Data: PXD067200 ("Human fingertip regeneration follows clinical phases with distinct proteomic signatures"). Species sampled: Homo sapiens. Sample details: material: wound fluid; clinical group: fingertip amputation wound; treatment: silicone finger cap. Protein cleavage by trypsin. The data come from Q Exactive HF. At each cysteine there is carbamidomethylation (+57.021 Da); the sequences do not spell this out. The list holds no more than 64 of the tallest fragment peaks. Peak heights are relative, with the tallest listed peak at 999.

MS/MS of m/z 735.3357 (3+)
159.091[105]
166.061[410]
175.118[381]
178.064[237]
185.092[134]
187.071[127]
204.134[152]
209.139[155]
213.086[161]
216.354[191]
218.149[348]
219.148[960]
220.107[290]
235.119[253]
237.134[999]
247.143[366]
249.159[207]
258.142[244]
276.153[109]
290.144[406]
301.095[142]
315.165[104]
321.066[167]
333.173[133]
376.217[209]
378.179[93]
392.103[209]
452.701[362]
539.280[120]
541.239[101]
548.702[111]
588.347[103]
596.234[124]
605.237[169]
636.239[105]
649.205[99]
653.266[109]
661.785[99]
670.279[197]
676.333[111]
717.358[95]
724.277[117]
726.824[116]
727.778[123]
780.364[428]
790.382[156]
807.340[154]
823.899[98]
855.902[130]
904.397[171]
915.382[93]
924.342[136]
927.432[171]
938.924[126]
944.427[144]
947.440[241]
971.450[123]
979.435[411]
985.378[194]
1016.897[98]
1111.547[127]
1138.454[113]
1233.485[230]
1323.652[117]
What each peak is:
  376.22 y3 +TQK
  539.28 y4 +Y
  676.33 y5 +H
  790.38 y6 +N
  927.43 y7 +H
  1111.55 y9 +AL
  855.90 y14++
  979.44 y16++ +SC
  247.14 b2 +VF
  258.14 y2-NH3
  823.90 y14-CH4SO++
  219.15 a2
Best hit: VFSCSVM[Oxidation]HEALHNHYTQK
Match confidence: fairly confident, 85%
Mods: oxidation on M7
Stretches of unproven order: V1-F2, S3-C4, S5-E9, A10-L11, T16-K18